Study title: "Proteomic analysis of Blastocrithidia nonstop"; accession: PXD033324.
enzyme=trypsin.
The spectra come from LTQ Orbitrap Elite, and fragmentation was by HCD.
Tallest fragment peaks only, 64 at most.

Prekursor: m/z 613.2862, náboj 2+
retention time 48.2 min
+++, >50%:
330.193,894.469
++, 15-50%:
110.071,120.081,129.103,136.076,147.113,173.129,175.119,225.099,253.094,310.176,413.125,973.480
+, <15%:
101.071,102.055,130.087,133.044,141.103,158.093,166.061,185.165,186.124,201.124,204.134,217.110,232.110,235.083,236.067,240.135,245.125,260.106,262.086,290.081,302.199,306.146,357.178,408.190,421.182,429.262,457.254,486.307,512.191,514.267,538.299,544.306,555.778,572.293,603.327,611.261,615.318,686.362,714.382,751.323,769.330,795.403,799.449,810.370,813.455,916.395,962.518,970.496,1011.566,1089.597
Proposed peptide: DHC(+57.02)VVTGFYK
Estimated confidence: 99%
Competing matches: none in contention
Monoisotopic mass: 1224.5597 Da
Error: -1.5 ppm
Share of listed intensity explained: 52%
Cleavages seen: 9 of 9
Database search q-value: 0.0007
Precursor neutral mass: 1224.558 Da
Order taken from the database: none
Peak labels: 253.094 b2 | 136.076 immonium Y | 129.103 y1-H2O | 147.113 y1 | 120.081 immonium F | 110.071 immonium H | 173.129 int. VT-CO | 973.480 y8 | 413.125 b3 | 310.176 y2 | 225.099 a2 | 201.124 int. VT | 130.087 y1-NH3 | 615.318 y5 | 512.191 b4 | 813.455 y7 | 714.382 y6 | 514.267 y4 | 611.261 b5 | 555.778 y9 2+ | 769.330 b7 | 751.323 b7-H2O | 133.044 immonium C(cam) | 260.106 int. C(+57.02)V | 235.083 b2-H2O | 306.146 int. TGF | 916.395 b8 | 232.110 int. C(+57.02)V-CO